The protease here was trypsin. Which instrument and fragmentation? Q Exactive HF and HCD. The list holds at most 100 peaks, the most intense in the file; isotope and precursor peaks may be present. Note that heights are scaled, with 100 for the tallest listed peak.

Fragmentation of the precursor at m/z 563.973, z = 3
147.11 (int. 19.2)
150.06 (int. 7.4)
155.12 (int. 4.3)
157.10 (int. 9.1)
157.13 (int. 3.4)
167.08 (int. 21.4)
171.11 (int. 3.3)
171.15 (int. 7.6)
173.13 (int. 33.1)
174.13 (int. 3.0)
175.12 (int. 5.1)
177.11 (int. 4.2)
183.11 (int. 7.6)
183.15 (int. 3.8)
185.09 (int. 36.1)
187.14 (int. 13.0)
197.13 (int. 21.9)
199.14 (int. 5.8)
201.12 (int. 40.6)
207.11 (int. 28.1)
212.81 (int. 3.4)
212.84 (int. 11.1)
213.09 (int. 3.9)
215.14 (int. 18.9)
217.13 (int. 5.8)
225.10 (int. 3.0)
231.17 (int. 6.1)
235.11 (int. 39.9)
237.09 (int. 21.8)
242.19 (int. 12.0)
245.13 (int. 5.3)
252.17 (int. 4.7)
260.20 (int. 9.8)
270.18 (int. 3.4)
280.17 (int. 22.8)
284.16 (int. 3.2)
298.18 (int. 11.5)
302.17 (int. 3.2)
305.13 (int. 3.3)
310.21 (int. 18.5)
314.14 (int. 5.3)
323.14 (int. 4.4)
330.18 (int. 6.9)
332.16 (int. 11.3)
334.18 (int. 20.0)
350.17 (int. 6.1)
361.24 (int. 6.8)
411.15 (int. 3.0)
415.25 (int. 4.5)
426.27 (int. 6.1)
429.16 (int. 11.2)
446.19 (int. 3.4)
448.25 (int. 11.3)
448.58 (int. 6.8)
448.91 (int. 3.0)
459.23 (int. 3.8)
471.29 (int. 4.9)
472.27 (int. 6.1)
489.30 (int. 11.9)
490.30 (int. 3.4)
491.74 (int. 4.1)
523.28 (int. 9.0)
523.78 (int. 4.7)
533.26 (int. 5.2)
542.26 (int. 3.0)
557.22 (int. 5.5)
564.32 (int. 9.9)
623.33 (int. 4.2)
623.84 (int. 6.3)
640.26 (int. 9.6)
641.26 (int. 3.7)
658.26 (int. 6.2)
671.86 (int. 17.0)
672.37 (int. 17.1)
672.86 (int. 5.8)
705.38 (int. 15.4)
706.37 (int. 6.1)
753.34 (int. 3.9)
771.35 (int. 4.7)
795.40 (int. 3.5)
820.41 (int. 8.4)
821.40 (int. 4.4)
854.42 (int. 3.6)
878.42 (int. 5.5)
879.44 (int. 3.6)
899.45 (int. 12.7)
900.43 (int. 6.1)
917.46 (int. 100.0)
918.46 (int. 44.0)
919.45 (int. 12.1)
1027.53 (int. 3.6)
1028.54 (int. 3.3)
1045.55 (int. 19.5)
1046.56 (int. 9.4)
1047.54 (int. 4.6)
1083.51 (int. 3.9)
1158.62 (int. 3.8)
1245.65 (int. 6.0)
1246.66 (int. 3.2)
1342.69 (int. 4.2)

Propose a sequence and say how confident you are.
LSFPSIKPDTDQTLK (prob. 99%)

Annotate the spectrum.
y1 at 147.11; a2 at 173.13; a2 isotope at 174.13; b2-H2O at 183.11; b2 at 201.12; y2-H2O at 242.19; y2 at 260.20; PSI-H2O internal at 280.17; PSI internal at 298.18; b3-H2O at 330.18; SFP internal at 332.16; y3 at 361.24; PSIK internal at 426.27; PDTD internal at 429.16; TDQT internal at 446.19; y12+++ at 448.25; y12+++ isotope at 448.58; y12+++ 2nd isotope at 448.91; y8++ at 459.23; y4-H2O at 471.29; y4-NH3 at 472.27; y4 at 489.30; y4 isotope at 490.30; y9++ at 523.28; y9++ isotope at 523.78; y11++ at 623.33; y11++ isotope at 623.84; PDTDQT internal at 658.26; y12++ at 671.86; y12++ isotope at 672.37; y12++ 2nd isotope at 672.86; y6 at 705.38; y7 at 820.41; y8-H2O at 899.45; y8-NH3 at 900.43; y8 at 917.46; y8 isotope at 918.46; y9-H2O at 1027.53; y9-H2O isotope at 1028.54; y9 at 1045.55; y9 isotope at 1046.56